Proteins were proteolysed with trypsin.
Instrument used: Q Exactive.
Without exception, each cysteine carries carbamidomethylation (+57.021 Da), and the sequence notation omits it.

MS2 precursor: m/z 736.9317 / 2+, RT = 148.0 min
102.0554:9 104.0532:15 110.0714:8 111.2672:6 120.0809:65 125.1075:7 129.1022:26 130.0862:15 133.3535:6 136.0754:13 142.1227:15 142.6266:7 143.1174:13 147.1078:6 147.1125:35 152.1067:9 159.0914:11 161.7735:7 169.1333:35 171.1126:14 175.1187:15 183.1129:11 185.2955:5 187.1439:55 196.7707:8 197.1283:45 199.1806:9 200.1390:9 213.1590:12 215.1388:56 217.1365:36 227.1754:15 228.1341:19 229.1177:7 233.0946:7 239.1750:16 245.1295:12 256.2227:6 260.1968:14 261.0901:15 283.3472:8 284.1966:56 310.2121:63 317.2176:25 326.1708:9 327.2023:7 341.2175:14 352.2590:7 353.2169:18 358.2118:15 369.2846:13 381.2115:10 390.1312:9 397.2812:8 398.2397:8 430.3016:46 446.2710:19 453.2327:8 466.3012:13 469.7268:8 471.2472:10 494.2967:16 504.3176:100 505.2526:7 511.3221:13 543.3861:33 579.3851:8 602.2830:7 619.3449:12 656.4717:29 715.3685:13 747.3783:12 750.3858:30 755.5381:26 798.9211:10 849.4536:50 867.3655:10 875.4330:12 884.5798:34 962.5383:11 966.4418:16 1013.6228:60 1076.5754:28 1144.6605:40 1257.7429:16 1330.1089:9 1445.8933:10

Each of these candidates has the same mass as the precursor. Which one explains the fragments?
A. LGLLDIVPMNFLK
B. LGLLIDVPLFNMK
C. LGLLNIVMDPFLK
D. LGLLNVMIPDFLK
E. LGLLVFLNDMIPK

LGLLNIVMDPFLK (C). Tally of matched b and y ions: 6 for A, 5 for B, 12 for C, 9 for D and 5 for E.

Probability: 99%
Ions assigned:
147.11  y1 +K
260.20  y2 +L
504.32  y4 +PF
619.34  y5 +D
750.39  y6 +M
849.45  y7 +V
962.54  y8 +I
1076.58  y9 +N
171.11  b2 +LG
284.20  b3 +L
397.28  b4 +L
511.32  b5 +N
129.10  y1-H2O
130.09  y1-NH3
494.30  b5-NH3
143.12  a2
369.28  a4
327.20  internal NIV
341.22  internal LLN
358.21  internal PFL
398.24  internal GLLN
104.05  M immonium
120.08  F immonium